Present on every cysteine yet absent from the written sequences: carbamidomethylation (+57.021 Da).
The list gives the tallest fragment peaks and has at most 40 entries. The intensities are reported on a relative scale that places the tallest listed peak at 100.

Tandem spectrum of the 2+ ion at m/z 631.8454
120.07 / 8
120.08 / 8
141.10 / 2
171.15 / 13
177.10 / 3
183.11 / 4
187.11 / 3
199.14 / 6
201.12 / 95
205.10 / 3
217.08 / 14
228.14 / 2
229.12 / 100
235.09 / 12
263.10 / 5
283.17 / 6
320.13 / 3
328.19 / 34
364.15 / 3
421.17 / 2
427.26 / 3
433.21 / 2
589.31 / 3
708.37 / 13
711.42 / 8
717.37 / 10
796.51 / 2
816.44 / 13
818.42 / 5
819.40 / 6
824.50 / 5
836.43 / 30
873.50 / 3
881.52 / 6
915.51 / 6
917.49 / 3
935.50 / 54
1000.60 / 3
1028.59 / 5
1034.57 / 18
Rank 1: DLVVQRLGFDT - 0.99
Formula: C56H91N15O18
Theoretical neutral mass: 1261.6667 Da
Error: +7.6 ppm
From protein: ATP-dependent 6-phosphofructokinase, liver type (PFKL, P17858)
Assigned peaks: y1 (120.07); imm. F (120.08); internal VV-CO (171.15); internal GF-CO (177.10); internal VV (199.14); a2 (201.12); internal GF (205.10); y2-H2O (217.08); internal VQ (228.14); b2 (229.12); y2 (235.09); internal FD (263.10); internal GFD (320.13); b3 (328.19); y3-H2O (364.15); y4-H2O (421.17); b4 (427.26); internal LGFD (433.21); y6 (708.37); b6 (711.42); a7 (796.51); y7-H2O (818.42); y7-NH3 (819.40); b7 (824.50); y7 (836.43); b8 (881.52); y8-H2O (917.49); y8 (935.50); a9 (1000.60); b9 (1028.59); y9 (1034.57)

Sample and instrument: Sampled organism(s): Homo sapiens. Conditions of this sample: method: Q Exactive, LC-MS/MS. How were the ions fragmented? By HCD.